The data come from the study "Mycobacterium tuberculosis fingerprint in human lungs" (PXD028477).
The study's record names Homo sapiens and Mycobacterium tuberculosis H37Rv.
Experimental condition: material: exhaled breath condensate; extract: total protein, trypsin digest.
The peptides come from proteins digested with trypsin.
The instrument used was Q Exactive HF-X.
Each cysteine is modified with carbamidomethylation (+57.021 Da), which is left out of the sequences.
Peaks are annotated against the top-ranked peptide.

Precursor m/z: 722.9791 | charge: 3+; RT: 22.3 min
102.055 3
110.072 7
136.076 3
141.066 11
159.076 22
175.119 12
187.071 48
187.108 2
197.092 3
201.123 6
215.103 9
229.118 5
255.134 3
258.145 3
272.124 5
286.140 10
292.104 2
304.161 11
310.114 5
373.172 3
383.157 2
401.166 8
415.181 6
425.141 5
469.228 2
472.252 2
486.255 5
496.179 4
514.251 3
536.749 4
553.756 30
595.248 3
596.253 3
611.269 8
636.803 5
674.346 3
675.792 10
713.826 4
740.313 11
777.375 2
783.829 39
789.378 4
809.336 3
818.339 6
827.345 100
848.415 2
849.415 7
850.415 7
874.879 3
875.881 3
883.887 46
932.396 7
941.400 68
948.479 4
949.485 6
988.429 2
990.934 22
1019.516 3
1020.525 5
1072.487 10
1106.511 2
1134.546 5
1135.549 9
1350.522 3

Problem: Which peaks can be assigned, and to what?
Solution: [(175.119, "y1 +R"), (304.161, "y2 +E"), (789.378, "y6"), (1106.511, "y9 +TSE"), (553.756, "y9^2"), (611.269, "y10^2 +D"), (675.792, "y11^2 +E"), (740.313, "y12^2 +E"), (783.829, "y13^2 +S"), (827.345, "y14^2 +S"), (883.887, "y15^2 +L"), (941.400, "y16^2 +D"), (990.934, "y17^2 +V"), (187.071, "b2 +GE"), (286.140, "b3 +V"), (401.166, "b4 +D"), (514.251, "b5 +L"), (932.396, "b17^2"), (988.429, "y8-17"), (818.339, "y14-18^2"), (874.879, "y15-18^2"), (383.157, "b4-18"), (159.076, "a2"), (258.145, "a3"), (373.172, "a4"), (486.255, "a5"), (187.108, "VD-28 internal"), (201.123, "LS internal"), (215.103, "VD internal"), (229.118, "EV internal"), (102.055, "imm E")]

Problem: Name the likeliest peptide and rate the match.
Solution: GEVDLSSEEDTSEAEREER
Certainty: 0.99
Apparently also in the isolation window: DGHDAVADEIASSR (2+, m/z 721.83): b3 310.114, b4 425.141, b5 496.179, b6 595.248, y7 777.375, y8 848.415